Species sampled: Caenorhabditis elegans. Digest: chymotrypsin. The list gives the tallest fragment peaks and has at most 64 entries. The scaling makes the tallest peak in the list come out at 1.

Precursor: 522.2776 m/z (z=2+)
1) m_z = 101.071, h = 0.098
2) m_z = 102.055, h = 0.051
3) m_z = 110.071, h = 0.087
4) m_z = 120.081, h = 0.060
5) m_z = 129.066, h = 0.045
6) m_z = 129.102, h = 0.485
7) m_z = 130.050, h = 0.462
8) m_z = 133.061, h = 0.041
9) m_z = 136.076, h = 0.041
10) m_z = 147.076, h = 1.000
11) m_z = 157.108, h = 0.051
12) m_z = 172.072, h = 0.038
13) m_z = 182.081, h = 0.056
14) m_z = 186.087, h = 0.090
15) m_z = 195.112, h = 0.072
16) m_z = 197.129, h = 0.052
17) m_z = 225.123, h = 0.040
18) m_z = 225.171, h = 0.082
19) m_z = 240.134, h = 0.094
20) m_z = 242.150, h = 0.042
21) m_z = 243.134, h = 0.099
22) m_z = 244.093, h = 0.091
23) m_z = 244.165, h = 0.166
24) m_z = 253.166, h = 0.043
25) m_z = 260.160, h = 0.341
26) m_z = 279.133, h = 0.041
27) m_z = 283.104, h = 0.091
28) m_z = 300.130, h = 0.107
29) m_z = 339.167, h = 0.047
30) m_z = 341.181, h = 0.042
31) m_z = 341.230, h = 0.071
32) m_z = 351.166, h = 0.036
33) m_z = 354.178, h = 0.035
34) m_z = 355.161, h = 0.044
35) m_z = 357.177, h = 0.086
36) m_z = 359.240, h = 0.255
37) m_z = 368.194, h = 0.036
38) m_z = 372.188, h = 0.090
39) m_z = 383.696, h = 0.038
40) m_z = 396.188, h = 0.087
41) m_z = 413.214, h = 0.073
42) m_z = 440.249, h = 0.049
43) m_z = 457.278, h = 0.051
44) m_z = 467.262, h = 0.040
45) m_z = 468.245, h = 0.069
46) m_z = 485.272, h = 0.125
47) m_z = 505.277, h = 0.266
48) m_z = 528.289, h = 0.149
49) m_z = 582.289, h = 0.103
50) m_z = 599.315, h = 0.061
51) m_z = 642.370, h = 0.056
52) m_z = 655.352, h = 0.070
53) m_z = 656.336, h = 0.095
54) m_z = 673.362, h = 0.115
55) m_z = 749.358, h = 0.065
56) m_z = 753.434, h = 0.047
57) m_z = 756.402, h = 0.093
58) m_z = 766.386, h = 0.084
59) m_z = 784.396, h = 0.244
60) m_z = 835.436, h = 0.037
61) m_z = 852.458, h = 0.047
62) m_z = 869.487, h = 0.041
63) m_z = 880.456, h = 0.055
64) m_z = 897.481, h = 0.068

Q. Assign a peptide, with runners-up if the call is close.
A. KNELNGQLQ (very strong)

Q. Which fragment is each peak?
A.
mz,ion
147.076,y1
130.050,y1-NH3
260.160,y2
784.396,b7
485.272,b4
300.130,internal NGQ
582.289,b5-NH3
243.134,y2-NH3
101.071,Q immonium
656.336,b6
756.402,a7
244.093,internal NE
372.188,b3
186.087,internal GQ
357.177,internal NEL
766.386,b7-H2O
413.214,internal LNGQ
468.245,b4-NH3
897.481,b8
599.315,b5
880.456,b8-NH3
457.278,a4
102.055,E immonium
339.167,internal NEL-H2O
129.066,y1-H2O
355.161,b3-NH3
242.150,y2-H2O
869.487,a8
467.262,b4-H2O
383.696,b7-H2O²⁺
172.072,internal NG
354.178,b3-H2O

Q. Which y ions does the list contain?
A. y1 and y2.

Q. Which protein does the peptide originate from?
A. Probable elongation factor 1-gamma (eef-1G, P54412), residues 110 to 118.

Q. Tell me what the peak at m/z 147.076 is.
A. At m/z 147.076 the ion is y1, which denotes the last residue (Q), charge 1+.

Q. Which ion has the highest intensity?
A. The ion y1 accounts for m/z 147.076: the last residue (Q), charge 1+.